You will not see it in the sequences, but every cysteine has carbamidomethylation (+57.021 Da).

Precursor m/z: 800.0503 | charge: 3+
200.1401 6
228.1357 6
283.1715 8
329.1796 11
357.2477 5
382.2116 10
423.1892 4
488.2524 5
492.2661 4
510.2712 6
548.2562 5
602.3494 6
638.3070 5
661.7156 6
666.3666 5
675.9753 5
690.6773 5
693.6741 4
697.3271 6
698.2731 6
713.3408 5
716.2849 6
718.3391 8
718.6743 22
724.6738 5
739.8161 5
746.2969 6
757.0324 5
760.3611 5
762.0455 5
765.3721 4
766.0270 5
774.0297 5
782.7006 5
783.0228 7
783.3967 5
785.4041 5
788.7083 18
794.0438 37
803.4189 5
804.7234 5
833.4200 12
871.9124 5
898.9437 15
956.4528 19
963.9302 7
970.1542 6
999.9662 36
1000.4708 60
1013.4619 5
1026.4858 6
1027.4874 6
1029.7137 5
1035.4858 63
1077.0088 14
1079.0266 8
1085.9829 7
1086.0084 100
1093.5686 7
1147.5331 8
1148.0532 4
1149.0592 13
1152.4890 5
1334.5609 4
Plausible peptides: {"NLTASDMTTELEAFAHRPEHK": "90%"}
Elemental formula: C102H160N30O35S; Source protein: Caspase-1 (CASP1, P29466); Stretches of unproven order: N1-L2, T8-A15, P18-K21
Ion assignments:
200.1401 6 a2
228.1357 6 b2
283.1715 8 none
329.1796 11 b3
357.2477 5 none
382.2116 10 b4-H2O
423.1892 4 none
488.2524 5 none
492.2661 4 none
510.2712 6 y4
548.2562 5 none
602.3494 6 none
638.3070 5 none
661.7156 6 none
666.3666 5 y5
675.9753 5 none
690.6773 5 none
693.6741 4 none
697.3271 6 none
698.2731 6 none
713.3408 5 none
716.2849 6 b7-NH3
718.3391 8 none
718.6743 22 none
724.6738 5 none
739.8161 5 none
746.2969 6 none
757.0324 5 none
760.3611 5 none
762.0455 5 none
765.3721 4 none
766.0270 5 none
774.0297 5 none
782.7006 5 none
783.0228 7 none
783.3967 5 none
785.4041 5 none
788.7083 18 none
794.0438 37 precursor-H2O+++
803.4189 5 y6
804.7234 5 none
833.4200 12 y14++
871.9124 5 none
898.9437 15 y15++
956.4528 19 y16++
963.9302 7 none
970.1542 6 none
999.9662 36 y17++
1000.4708 60 y17++ M+1
1013.4619 5 none
1026.4858 6 y18-H2O++
1027.4874 6 none
1029.7137 5 none
1035.4858 63 y18++
1077.0088 14 y19-H2O++
1079.0266 8 none
1085.9829 7 none
1086.0084 100 y19++
1093.5686 7 none
1147.5331 8 none
1148.0532 4 none
1149.0592 13 none
1152.4890 5 none
1334.5609 4 none

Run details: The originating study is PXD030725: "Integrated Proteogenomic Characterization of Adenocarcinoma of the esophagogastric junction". Derived from Homo sapiens. Proteomic and phosphoproteomic profiling of esophagogastric junction adenocarcinoma tumors and paired normal adjacent tissues from patients. The design supports tumor versus normal adjacent tissue comparisons and comparison of proteomic subtypes among tumors. Conditions of this sample: material: esophagogastric junction tissue. The protein sample was treated with trypsin for digestion. Data were collected on autoflex.